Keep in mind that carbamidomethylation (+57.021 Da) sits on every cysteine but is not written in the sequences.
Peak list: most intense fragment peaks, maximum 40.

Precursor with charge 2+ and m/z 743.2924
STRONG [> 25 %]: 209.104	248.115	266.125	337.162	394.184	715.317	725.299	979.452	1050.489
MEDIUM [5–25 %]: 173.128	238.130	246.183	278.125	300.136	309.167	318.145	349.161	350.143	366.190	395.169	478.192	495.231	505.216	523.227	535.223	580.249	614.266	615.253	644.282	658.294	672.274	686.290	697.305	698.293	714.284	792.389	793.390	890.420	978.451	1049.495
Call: unassigned

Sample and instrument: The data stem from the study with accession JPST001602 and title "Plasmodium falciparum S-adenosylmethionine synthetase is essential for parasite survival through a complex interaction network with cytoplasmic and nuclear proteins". Experimental condition: organism: Plasmodium falciparum; strain: NF54; extract: streptavidin pull-down of biotinylated proteins; method: nanoLC-MS/MS Orbitrap Exploris 480 DDA positive mode. Digested with trypsin. These are HCD spectra.